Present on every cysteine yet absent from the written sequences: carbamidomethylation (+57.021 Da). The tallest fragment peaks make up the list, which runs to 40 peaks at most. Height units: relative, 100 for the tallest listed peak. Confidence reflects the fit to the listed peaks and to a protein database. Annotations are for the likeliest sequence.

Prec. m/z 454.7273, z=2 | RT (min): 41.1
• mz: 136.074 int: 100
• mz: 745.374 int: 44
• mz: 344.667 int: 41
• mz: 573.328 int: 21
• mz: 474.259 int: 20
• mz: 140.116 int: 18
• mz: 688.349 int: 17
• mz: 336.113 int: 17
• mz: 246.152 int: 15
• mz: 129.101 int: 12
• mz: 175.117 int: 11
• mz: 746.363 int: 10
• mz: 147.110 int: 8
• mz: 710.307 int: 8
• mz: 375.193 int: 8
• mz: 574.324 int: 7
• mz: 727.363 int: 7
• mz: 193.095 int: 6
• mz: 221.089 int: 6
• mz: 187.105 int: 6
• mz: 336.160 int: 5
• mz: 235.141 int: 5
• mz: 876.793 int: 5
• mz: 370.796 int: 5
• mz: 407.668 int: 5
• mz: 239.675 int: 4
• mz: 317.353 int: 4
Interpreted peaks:
Imm-Y 136.074
y7 745.374
y5 573.328
y4 474.259
y6 688.349
b3 336.113
y2 246.152
y1 175.117
y3 375.193
y7-H2O 727.363
a2 193.095
b2 221.089
Call: YGDVVEAR
Reliability: secure
PTMs: none; Molecular formula: C39H61N11O14; Theoretical neutral mass: 907.4399 Da; Mass error: +0.1 ppm; Explained intensity: 65%; Backbone bonds with an ion: 7 of 7; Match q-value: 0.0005; Measured neutral mass: 907.440 Da

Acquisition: RNA-centric pull-down of plant proteins with RNA fragment baits; proteomic LC-MS/MS on an Orbitrap Exploris 480. Recorded for this sample: organism: Nicotiana benthamiana. The sample was digested using trypsin. Fragmentation by HCD; spectra measured on Orbitrap Exploris 480.